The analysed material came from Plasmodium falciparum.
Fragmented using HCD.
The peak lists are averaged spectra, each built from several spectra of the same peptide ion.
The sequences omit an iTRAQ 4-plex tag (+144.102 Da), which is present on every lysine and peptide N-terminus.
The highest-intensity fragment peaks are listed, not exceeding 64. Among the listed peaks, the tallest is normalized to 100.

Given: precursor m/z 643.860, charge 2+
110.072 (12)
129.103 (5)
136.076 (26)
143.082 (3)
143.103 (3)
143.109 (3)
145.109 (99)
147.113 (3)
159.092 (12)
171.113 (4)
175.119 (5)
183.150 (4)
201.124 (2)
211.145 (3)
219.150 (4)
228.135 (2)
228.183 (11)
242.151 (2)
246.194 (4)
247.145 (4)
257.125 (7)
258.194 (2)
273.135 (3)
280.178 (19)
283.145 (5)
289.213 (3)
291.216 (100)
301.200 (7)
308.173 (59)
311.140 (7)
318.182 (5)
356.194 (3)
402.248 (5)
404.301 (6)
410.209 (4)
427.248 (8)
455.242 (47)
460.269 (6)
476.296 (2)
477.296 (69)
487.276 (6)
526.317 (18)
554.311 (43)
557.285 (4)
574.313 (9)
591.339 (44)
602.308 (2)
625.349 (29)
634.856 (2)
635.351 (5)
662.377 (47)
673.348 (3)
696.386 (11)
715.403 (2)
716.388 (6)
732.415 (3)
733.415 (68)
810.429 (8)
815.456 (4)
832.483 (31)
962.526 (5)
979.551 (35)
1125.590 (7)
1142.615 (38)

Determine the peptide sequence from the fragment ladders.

Precursor m/z 643.860, charge 2+, neutral mass 1285.705 Da.

y-ion ladder, read starting at the C-terminus, from H2O plus a proton (19.018):
y1 291.216: +272.198 = K(+144.10)
y2 477.296: +186.080 = W
y3 591.339: +114.043 = N
y4 662.377: +71.038 = A
y5 733.415: +71.038 = A
y6 832.483: +99.068 = V
y7 979.551: +147.068 = F
Spacing between the final y ion and MH+: 307.16 = Y with the terminal +144.10

b ladder, starting at 1.007 for a proton, read from the N-terminus:
b1 308.173: +307.166 = Y with the terminal +144.10
b2 455.242: +147.069 = F
b3 554.311: +99.069 = V
b4 625.349: +71.038 = A
b5 696.386: +71.037 = A
b6 810.429: +114.043 = N
MH+ minus water minus the last b ion: 458.27 = possibly K(+144.10) + W

The matched peptide is YFVAANWK, calculated mass 1285.706 Da.

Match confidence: secure
Labelled peaks: 291.216: y1, 477.296: y2, 591.339: y3, 662.377: y4, 733.415: y5, 832.483: y6, 979.551: y7, 308.173: b1, 455.242: b2, 554.311: b3, 625.349: b4, 696.386: b5, 810.429: b6, 460.269: y2-17, 574.313: y3-17, 716.388: y5-17, 815.456: y6-17, 962.526: y7-17, 280.178: a1, 427.248: a2, 526.317: a3, 634.856: p-18^2, 635.351: p-17^2, 143.082: int AA, 171.113: int VA, 219.150: int FV-28, 242.151: int VAA, 247.145: int FV, 257.125: int AAN, 318.182: int FVA, 356.194: int VAAN, 136.076: imm. Y, 159.092: imm. W, 145.109: whole tag